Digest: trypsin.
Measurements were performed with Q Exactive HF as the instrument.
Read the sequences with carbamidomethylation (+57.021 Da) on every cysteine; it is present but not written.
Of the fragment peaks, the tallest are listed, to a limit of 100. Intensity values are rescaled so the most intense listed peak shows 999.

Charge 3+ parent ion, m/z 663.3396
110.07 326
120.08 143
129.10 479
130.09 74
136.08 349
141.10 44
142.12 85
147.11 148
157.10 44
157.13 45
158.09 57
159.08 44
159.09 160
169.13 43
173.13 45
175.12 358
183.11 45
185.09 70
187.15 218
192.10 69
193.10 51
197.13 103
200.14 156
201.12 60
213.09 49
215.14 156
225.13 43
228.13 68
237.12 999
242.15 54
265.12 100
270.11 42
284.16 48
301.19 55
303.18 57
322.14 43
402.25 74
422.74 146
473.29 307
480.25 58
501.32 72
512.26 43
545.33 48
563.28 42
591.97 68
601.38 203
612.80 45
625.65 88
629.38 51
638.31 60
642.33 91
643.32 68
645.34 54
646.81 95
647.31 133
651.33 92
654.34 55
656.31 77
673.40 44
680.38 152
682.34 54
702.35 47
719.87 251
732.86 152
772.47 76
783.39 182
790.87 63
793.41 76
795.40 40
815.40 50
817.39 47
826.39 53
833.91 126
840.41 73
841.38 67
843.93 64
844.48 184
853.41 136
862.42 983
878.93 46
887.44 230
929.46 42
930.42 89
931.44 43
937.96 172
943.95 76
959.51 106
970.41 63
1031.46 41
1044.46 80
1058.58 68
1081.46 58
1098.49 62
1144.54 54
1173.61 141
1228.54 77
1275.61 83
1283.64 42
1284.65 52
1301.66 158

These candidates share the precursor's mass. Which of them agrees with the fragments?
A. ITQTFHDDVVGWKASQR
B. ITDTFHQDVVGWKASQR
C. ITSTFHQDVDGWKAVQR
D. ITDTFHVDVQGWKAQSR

C, peptide ITSTFHQDVDGWKAVQR. Matched b and y ions by option: 5 for A, 5 for B, 22 for C and 4 for D.

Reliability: confident, 99%
Fragment annotation:
mz,ion
175.12,y1
303.18,y2
402.25,y3
473.29,y4
601.38,y5
301.19,y5 2+
844.48,y7
422.74,y7 2+
959.51,y8
1058.58,y9
1173.61,y10
1301.66,y11
651.33,y11 2+
719.87,y12 2+
793.41,y13 2+
843.93,y14 2+
887.44,y15 2+
591.97,y15 3+
937.96,y16 2+
625.65,y16 3+
215.14,b2
815.40,b7
930.42,b8
1144.54,b10
158.09,y1-NH3
1283.64,y11-H2O
1284.65,y11-NH3
642.33,y11-H2O 2+
878.93,y15-NH3 2+
929.46,y16-NH3 2+
197.13,b2-H2O
284.16,b3-H2O
187.15,a2
110.07,imm H
120.08,imm F
159.09,imm W